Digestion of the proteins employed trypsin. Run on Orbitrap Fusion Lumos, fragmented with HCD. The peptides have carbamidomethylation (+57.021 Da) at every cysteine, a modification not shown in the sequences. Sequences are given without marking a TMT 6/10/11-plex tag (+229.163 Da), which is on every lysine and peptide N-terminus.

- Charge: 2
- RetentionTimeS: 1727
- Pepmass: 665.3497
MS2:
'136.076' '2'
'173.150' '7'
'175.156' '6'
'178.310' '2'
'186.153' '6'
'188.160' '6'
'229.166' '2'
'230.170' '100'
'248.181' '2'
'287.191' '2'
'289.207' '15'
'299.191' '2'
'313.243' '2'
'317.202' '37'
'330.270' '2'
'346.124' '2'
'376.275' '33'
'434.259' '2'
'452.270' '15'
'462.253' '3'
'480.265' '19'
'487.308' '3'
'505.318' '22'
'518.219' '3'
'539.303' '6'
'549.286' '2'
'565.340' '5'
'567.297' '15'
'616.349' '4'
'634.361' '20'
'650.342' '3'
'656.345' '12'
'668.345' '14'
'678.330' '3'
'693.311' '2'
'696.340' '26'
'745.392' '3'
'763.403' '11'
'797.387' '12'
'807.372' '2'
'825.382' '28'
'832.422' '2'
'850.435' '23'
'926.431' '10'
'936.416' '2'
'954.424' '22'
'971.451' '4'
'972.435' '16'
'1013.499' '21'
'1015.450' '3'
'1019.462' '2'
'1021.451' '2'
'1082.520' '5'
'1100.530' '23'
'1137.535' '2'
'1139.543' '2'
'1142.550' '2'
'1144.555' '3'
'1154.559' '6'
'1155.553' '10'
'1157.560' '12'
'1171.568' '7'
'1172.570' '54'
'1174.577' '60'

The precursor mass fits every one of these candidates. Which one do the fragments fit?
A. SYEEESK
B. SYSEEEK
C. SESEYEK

(B)
How many b and y ions match? 6 for A, 12 for B and 6 for C.

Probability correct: 99%
Marked peaks: y1 (376.275) | y2 (505.318) | y3 (634.361) | y4 (763.403) | y5 (850.435) | y6 (1013.499) | b1 (317.202) | b2 (480.265) | b3 (567.297) | b4 (696.340) | b5 (825.382) | b6 (954.424) | y2-H2O (487.308) | y3-H2O (616.349) | y4-H2O (745.392) | y5-H2O (832.422) | b2-H2O (462.253) | b3-H2O (549.286) | b4-H2O (678.330) | b5-H2O (807.372) | b6-H2O (936.416) | a1 (289.207) | a2 (452.270) | a3 (539.303) | a4 (668.345) | a5 (797.387) | a6 (926.431) | parent-H2O^2 (656.345) | internal-SEE (346.124) | immonium Y (136.076) | intact tag (230.170)